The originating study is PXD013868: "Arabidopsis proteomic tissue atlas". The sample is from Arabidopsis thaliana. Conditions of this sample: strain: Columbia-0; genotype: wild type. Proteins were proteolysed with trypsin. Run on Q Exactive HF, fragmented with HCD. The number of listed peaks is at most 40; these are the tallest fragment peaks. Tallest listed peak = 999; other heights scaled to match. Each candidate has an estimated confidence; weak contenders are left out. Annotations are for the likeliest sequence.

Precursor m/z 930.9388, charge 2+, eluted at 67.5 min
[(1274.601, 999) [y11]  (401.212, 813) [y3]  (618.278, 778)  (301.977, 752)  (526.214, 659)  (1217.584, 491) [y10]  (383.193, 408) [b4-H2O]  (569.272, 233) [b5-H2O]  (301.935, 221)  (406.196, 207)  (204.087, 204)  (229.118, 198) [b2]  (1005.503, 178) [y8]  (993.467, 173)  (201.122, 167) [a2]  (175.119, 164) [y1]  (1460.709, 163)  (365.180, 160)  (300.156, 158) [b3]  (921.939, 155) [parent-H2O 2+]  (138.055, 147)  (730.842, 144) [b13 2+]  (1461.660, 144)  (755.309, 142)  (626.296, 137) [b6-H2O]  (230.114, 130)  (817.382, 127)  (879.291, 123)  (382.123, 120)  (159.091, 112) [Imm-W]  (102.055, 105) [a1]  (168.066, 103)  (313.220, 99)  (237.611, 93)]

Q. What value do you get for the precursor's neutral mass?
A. The neutral mass is 1859.863 Da, from (m/z − 1.00728) × 2.

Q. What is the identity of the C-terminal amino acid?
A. That is arginine (R).

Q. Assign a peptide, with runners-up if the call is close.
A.
1. EVATWGPDAEEFKPER: 99%